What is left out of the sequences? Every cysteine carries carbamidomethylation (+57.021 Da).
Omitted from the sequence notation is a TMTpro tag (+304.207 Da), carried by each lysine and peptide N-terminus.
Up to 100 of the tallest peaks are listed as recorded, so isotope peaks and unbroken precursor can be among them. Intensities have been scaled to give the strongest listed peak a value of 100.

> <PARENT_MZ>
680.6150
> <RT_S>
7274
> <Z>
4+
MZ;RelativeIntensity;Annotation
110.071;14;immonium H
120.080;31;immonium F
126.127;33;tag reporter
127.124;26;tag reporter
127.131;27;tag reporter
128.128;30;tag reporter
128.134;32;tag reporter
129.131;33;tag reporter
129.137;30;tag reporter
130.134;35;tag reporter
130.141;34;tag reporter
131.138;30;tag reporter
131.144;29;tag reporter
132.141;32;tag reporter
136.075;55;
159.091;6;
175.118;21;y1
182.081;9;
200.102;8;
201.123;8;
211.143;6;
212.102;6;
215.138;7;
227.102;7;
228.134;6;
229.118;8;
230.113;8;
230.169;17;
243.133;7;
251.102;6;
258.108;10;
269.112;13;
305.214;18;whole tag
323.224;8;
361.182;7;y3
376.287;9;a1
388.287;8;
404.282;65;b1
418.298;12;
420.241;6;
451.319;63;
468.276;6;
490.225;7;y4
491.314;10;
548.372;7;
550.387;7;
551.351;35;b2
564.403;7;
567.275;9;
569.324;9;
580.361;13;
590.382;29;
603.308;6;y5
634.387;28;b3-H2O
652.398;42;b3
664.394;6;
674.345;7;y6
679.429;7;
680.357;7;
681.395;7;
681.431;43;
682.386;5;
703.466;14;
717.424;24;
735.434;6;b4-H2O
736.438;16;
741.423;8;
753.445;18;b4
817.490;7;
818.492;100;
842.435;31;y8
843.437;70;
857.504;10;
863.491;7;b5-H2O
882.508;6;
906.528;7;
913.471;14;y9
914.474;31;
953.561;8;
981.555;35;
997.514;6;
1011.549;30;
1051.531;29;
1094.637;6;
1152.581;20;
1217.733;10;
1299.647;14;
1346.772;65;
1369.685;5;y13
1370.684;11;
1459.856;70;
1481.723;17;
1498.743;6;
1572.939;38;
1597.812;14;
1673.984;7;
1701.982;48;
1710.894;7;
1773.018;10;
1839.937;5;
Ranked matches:
1. VFTTQELVQAFTHAPAALEADR: 0.99
Modified residues: only the fixed ones | Molecular formula: C116[13C]7H192N30[15N]2O37 | Intensity explained: 38% | Bond coverage: 12 of 21 | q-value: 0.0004 | Observed mass: 2718.431 Da

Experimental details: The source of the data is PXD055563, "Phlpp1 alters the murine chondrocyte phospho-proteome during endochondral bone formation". Derived from Mus musculus. The sample: material: chondrocytes; extract: total protein (unenriched); fraction: 01. The digesting enzyme was trypsin. The mass spectrometer used for acquisition was Orbitrap Fusion Lumos.